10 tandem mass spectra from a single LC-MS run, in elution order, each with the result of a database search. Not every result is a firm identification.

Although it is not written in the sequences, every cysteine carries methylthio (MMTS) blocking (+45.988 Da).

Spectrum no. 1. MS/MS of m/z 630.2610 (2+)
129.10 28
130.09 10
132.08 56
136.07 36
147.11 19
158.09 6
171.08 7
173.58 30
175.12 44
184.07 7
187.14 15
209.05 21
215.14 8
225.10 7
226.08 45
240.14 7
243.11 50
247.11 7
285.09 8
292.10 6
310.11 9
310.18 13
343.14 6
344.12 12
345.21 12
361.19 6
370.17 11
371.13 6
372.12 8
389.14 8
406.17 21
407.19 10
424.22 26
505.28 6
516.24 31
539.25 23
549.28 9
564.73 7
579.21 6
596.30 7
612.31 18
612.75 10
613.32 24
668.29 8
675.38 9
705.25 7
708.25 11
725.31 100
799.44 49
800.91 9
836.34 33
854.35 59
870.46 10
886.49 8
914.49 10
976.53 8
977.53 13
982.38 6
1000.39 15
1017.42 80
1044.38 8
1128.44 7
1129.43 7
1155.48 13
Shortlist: {"NQYEGEN[+0.9840]NYK": "98%"}
Molecular formula: C53H74N14O22 | Precursor error: -2.2 ppm | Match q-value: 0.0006 | Measured neutral mass: 1258.507 Da
Peak assignments: y1-H2O 129.10, y1-NH3 130.09, immonium Y 136.07, y1 147.11, b2-H2O 225.10, b2-NH3 226.08, b2 243.11, y2 310.18, b3-NH3 389.14, b3 406.17, y3-NH3 407.19, y3 424.22, y4 539.25, y9-NH3^2 564.73, y5 668.29, y6 725.31, y7-H2O 836.34, y7 854.35, y8-NH3 1000.39, y8 1017.42, y9-NH3 1128.44, y9-NH3+i 1129.43

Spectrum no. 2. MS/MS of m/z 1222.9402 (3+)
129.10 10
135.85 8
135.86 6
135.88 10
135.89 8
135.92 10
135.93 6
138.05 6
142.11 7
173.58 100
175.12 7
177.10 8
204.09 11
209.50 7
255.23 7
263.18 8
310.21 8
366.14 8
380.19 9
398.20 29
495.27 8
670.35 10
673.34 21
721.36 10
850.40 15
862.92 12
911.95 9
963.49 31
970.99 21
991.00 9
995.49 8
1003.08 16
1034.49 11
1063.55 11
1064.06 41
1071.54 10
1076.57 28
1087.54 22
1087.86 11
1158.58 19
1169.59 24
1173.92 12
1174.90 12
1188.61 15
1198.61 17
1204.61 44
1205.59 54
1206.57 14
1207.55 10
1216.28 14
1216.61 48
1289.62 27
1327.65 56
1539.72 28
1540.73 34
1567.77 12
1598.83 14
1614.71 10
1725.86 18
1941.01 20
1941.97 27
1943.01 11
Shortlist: {"GFQPSRPTAQQEPDGKPASSPVIMASQTTHKEEK isolated at M+2": "90%"}
Molecular formula: C156H250N46O54S | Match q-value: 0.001 | Source protein: Coatomer subunit beta' (Copb2, O55029) | Location: 841-874 | Measured neutral mass: 3665.799 Da (M+2 peak)
Peak assignments: y1-H2O 129.10, a2 177.10, PVI internal 310.21, PTAQ internal 398.20, y5 670.35, b6 673.34, b16^2 862.92, y18^2 970.99, y20^2 1063.55, y20^2+i 1064.06, y9 1087.54, y10 1158.58, y22^2 1169.59, b23^2 1188.61, b11 1198.61, precursor-H2O^3 1216.28, precursor-NH3^3 1216.61, y11 1289.62, b12 1327.65, b14 1539.72, b14+i 1540.73, y14 1598.83

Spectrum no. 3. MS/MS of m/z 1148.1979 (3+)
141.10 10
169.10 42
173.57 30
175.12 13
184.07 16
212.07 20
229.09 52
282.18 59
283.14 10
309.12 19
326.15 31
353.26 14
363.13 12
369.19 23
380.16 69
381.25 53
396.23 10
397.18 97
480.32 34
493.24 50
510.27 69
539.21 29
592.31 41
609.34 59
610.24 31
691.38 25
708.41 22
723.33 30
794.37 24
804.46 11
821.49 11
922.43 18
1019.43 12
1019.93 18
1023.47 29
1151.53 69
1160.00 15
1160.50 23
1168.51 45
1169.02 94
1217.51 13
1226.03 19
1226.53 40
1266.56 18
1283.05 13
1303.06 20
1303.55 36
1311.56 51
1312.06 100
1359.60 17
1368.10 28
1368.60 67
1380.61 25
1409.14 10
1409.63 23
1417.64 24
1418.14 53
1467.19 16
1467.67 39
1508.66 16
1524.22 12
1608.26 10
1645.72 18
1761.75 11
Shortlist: {"NNPAIVVIGNN[+0.9840]GQINYDHQNDGATQALASCQR": "90%"}
Molecular formula: C141H224N46O51S2 | Precursor error: -2.1 ppm | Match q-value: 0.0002 | Source protein: Protein ERGIC-53 (Lman1, Q9D0F3) | Location: 169-200 | Measured neutral mass: 3441.572 Da
Peak assignments: PA-CO internal 141.10, PA internal 169.10, y1 175.12, b2-NH3 212.07, b2 229.09, PAI internal 282.18, NPA internal 283.14, b3-NH3 309.12, b3 326.15, a4 369.19, b4-NH3 380.16, PAIV internal 381.25, NPAI internal 396.23, b4 397.18, PAIVV internal 480.32, b5-NH3 493.24, b5 510.27, y4 539.21, b6-NH3 592.31, b6 609.34, y5 610.24, b7-NH3 691.38, b7 708.41, y6 723.33, y7 794.37, b8-NH3 804.46, b8 821.49, y8 922.43, y18^2 1019.43, y18^2+i 1019.93, y9 1023.47, y11 1151.53, y21-NH3^2 1160.00, y21-NH3^2+i 1160.50, y21^2 1168.51, y21^2+i 1169.02, y22-NH3^2 1217.51, y22^2 1226.03, y22^2+i 1226.53, y12 1266.56, y23^2 1283.05, y24-NH3^2 1303.06, y24-NH3^2+i 1303.55, y24^2 1311.56, y24^2+i 1312.06, y25-NH3^2 1359.60, y25^2 1368.10, y25^2+i 1368.60, y13 1380.61, y26^2 1417.64, y26^2+i 1418.14, y14 1508.66, y15 1645.72

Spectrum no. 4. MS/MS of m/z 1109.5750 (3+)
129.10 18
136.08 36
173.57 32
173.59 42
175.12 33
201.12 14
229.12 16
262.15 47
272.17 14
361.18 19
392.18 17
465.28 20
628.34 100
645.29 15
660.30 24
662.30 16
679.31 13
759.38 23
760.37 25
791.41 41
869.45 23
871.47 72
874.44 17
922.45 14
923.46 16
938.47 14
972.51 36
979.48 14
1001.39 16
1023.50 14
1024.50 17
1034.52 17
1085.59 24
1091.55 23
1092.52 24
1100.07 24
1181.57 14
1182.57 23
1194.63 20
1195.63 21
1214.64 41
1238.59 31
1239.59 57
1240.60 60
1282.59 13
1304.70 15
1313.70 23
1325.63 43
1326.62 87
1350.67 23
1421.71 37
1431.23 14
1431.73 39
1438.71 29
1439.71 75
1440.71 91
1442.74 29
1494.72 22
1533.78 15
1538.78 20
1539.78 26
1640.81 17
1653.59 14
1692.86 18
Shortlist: {"IITHPNFN[+0.9840]GNTLDNDIM[+15.9949]LIKLSSPATLNSR": "40%", "IITHPN[+0.9840]FNGNTLDNDIM[+15.9949]LIKLSSPATLNSR": "5%"}
The fragments leave the site open.
Measured neutral mass: 3325.703 Da
Peak assignments (first sequence): y1 175.12, y2 262.15, b4 465.28, b8 938.47, b10-NH3 1092.52, y26^2 1431.73, b13 1438.71

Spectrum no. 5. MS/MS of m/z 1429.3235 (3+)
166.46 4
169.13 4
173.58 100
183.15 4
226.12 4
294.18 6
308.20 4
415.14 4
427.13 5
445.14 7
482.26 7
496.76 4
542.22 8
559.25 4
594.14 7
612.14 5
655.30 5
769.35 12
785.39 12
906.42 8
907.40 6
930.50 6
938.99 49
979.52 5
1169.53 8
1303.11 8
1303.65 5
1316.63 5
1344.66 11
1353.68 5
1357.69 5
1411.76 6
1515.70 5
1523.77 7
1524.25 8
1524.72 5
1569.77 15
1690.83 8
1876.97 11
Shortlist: {"EMDSCPVVGEFPSQNDINLSEAPPLPQPEVIHNMTEFK isolated at M+1": "55%"}
Measured neutral mass: 4284.949 Da (M+1 peak)
Peak assignments: y2 294.18, PPL internal 308.20, b4-H2O 445.14, PVVGE internal 482.26, PSQND internal 542.22, b5-H2O 594.14, b5 612.14, y5 655.30, y6 769.35, y13^2 785.39, y7 906.42, y16^2 938.99, y11 1344.66, y13 1569.77, y16 1876.97

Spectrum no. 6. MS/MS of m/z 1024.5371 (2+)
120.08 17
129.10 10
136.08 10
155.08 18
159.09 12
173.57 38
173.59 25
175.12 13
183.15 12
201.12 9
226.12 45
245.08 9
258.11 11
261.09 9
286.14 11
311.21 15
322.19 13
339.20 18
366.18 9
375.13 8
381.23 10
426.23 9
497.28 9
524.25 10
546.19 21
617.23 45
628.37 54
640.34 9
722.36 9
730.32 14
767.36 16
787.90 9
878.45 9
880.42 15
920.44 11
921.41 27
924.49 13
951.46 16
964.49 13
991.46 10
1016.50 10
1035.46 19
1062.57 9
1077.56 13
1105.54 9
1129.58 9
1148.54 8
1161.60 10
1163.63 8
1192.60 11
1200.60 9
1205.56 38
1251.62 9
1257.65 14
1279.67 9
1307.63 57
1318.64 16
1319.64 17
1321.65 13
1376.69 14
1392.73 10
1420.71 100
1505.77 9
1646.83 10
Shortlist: {"VADALASAAGHLDDLPGALSAL": "70%"}
Measured neutral mass: 2047.060 Da
Peak assignments: PGA internal 226.12, ADA internal 258.11, b3 286.14, LPGA internal 339.20, HLD internal 366.18, PGALS internal 426.23, PGALSA internal 497.28, y7 628.37, b17^2 787.90, b11 964.49, b12 1077.56, b13 1192.60, b14 1307.63, b15 1420.71

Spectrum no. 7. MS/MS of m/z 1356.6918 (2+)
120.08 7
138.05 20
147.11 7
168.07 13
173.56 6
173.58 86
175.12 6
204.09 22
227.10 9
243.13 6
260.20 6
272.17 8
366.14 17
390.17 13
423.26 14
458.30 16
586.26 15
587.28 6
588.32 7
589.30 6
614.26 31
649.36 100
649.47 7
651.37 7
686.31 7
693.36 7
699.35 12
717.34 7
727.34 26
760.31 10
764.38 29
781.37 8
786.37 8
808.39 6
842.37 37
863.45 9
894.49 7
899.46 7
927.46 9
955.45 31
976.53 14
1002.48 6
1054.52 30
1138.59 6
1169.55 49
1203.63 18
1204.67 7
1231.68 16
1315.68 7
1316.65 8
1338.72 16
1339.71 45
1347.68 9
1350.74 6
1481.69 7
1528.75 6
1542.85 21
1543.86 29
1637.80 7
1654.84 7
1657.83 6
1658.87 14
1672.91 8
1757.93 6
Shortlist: {"DFVDHIDLVDPVDGVVLVDPEYLK isolated at M+1": "99%"}
Molecular formula: C125H191N27O40 | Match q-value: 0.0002 | Source protein: Beta-arrestin-1 (Arrb1, Q8BWG8) | Location: 26-49 | Measured neutral mass: 2711.369 Da (M+1 peak)
Peak assignments: immonium F 120.08, y1 147.11, PE internal 227.10, y2 260.20, PEY internal 390.17, y3 423.26, a5 586.26, b5 614.26, y5 649.36, a6 699.35, b6 727.34, y6 764.38, b7 842.37, y7 863.45, a8 927.46, b8 955.45, y8 976.53, b9 1054.52, b10 1169.55, precursor-NH3^2 1347.68, y14 1542.85, y14+i 1543.86

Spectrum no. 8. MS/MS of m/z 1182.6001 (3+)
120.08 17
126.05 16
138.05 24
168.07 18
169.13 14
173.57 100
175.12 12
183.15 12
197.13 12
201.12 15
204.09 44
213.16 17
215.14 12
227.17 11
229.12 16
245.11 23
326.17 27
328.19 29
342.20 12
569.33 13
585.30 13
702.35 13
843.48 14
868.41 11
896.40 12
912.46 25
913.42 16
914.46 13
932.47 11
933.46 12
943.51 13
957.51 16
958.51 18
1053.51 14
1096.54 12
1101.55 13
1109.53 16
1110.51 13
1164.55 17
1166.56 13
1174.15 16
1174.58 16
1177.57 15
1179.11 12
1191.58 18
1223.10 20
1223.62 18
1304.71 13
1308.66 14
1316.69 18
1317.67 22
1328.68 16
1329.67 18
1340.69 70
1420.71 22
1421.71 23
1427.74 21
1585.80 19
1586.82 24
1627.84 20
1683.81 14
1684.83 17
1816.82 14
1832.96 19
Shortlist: {"VLDINDNEPVFTQEVFVGSIEELSAAHTLVMK isolated at M+1": "60%"}
Measured neutral mass: 3544.778 Da (M+1 peak)
Peak assignments: immonium F 120.08, b2 213.16, b3 328.19, b8-NH3 896.40, b8 913.42, y9 957.51, y9+i 958.51, b10 1109.53, y24^2 1316.69, y12 1328.68, y15 1585.80

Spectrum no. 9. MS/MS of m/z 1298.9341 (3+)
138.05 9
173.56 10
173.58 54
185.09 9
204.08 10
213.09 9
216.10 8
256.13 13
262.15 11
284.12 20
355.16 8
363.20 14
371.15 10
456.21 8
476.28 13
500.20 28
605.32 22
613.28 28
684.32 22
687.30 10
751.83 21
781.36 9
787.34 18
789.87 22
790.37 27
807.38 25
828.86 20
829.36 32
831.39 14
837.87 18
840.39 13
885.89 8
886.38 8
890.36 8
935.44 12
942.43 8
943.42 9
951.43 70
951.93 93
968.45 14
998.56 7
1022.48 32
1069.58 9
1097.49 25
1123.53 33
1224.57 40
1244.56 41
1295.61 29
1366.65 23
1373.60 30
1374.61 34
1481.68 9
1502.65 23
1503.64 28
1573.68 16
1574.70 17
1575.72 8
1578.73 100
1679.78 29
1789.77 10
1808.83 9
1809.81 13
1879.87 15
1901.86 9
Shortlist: no reliable match
Measured neutral mass: 3893.780 Da

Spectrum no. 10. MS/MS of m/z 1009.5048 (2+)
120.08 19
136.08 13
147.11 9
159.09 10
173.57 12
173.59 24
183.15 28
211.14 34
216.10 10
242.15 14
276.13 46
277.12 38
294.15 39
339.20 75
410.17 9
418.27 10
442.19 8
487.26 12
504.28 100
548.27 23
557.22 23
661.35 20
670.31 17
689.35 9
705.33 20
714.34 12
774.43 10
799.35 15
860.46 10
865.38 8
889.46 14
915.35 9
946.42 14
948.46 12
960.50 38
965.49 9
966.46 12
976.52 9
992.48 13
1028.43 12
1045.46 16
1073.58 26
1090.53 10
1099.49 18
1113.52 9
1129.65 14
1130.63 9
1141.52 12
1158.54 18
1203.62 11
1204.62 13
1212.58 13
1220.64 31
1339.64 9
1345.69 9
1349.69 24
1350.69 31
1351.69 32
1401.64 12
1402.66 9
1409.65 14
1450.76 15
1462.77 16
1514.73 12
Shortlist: {"YGPENEQNLLWGLPLQF": "90%"}
Molecular formula: C95H136N22O27 | Precursor error: +0.3 ppm | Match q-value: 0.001 | Measured neutral mass: 2016.995 Da
Peak assignments: immonium F 120.08, immonium Y 136.08, immonium W 159.09, y2-H2O 276.13, y2-NH3 277.12, y2 294.15, PLQ internal 339.20, y4-NH3 487.26, y4 504.28, y7 860.46, b8-NH3 915.35, b9-NH3 1028.43, b9 1045.46, b10-NH3 1141.52, b10 1158.54, b12 1401.64, b13 1514.73

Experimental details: Taxon: Mus musculus. The sample: material: lacrimal gland; strain: BALB/c; health: healthy control; time: 38 weeks of age; extract: urea lysate, S-Trap tryptic digest. Peptides were generated by digestion with trypsin. Acquired on Orbitrap Fusion ETD with HCD.